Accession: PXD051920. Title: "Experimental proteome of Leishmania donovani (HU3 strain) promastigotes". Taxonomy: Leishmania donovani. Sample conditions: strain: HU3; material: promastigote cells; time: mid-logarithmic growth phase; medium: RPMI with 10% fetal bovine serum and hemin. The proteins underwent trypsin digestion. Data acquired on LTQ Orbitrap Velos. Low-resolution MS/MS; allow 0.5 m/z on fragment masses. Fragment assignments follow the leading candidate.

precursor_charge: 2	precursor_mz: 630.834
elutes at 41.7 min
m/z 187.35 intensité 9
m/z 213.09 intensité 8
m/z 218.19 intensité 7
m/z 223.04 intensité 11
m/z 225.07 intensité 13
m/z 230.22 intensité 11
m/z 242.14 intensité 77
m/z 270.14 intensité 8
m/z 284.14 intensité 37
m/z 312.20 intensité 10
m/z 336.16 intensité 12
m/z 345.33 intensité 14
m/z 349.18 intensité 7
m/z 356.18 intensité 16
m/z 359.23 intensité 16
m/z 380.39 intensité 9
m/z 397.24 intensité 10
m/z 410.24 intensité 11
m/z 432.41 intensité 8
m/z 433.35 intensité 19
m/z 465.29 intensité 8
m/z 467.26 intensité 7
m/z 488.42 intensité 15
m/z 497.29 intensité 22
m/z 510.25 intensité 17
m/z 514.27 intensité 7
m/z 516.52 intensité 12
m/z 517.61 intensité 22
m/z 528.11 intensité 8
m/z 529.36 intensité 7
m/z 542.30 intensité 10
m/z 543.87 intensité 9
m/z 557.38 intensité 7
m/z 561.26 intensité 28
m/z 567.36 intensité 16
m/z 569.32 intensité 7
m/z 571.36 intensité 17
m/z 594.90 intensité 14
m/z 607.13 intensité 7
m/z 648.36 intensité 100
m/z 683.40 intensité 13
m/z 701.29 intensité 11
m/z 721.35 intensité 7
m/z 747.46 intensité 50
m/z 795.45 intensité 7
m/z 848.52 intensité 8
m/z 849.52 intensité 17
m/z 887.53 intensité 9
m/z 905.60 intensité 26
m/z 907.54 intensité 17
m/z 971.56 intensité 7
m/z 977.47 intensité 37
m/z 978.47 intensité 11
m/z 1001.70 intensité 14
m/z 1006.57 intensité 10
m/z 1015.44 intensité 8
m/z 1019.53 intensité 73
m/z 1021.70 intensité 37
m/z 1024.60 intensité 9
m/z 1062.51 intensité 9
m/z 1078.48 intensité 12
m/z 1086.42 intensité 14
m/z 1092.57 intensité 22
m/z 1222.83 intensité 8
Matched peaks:
y3 345.33
y4 432.41
y5 561.26
y6 648.36
y7 747.46
y8 848.52
y9 905.60
y10 1019.53
y10(2+) 510.25
b2 242.14
b3 356.18
b5 514.27
b11 1086.42
b2-NH3 225.07
b5-NH3 497.29
b7-NH3 683.40
ID: IQNGTVSESAVR, 99%
Modified residues: none; Matched intensity: 45%; Backbone bonds with an ion: 9 of 11; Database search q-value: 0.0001; Order not shown by the fragments: I1-Q2, A10-V11